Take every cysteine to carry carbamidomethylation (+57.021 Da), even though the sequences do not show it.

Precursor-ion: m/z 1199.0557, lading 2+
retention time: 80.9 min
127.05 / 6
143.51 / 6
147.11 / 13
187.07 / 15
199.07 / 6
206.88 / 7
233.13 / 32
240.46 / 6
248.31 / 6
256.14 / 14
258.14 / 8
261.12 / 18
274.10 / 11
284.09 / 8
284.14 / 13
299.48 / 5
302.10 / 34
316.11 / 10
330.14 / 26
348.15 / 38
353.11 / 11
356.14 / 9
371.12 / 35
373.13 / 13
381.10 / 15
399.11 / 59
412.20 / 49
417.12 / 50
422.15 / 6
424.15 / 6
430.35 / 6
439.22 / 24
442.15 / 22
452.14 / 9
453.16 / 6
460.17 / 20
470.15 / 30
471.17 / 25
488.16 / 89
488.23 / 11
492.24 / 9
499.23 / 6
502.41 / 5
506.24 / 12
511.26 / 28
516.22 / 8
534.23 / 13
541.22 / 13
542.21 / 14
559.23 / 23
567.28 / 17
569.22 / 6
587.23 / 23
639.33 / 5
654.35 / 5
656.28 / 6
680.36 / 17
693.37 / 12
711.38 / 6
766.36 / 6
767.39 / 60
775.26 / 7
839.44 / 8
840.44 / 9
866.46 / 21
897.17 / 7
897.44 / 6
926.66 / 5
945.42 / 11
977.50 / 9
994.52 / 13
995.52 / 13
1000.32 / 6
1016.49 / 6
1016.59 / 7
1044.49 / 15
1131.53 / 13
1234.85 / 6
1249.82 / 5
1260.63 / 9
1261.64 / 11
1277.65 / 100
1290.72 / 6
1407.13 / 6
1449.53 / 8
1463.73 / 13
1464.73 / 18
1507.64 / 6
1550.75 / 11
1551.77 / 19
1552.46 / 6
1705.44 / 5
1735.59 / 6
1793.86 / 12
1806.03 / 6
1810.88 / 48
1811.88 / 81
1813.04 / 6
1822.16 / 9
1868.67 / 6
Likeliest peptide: N[Deamidated]GEDAVPYSWPWQVSLQYEK 0.99
Protein: Chymotrypsin-like elastase family member 3B (CELA3B, P08861)
Protein positions: 31-50
What each peak is: 1277.65 [y10] | 488.16 [b5] | 1811.88 [y14 iso1] | 767.39 [y6] | 399.11 [b4-H2O] | 417.12 [b4] | 412.20 [internal-PWQ] | 1810.88 [y14] | 348.15 [internal-PYS] | 302.10 [b3] | 233.13 [internal-PY-CO] | 470.15 [b5-H2O] | 511.26 [internal-PWQV] | 330.14 [internal-PYS-H2O] | 439.22 [y3] | 559.23 [a6] | 587.23 [b6] | 866.46 [y7] | 460.17 [a5] | 1464.73 [y11 iso1] | 261.12 [internal-PY] | 680.36 [y5] | 567.28 [y4] | 187.07 [internal-GE] | 256.14 [internal-WP-CO] | 1463.73 [y11] | 147.11 [y1] | 995.52 [y8 iso1] | 534.23 [internal-PYSW] | 994.52 [y8] | 284.14 [internal-WP] | 373.13 [internal-GEDA] | 1793.86 [y14-NH3] | 1261.64 [y10-NH3 iso1] | 274.10 [a3] | 1550.75 [y12] | 316.11 [internal-EDA] | 1260.63 [y10-NH3] | 977.50 [y8-NH3] | 492.24 [internal-SLQY] | 284.09 [b3-H2O] | 258.14 [y2-H2O] | 711.38 [internal-PWQVSL] | 569.22 [b6-H2O] | 639.33 [y10^2]

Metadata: Sample species: Homo sapiens. Conditions of this sample: clinical group: histologically normal; time: adult; material: pancreas; extract: basic reversed-phase peptide fractionation; method: basic reversed-phase fractionation, LTQ Orbitrap Elite; fraction: 23. Fragmentation was done with HCD.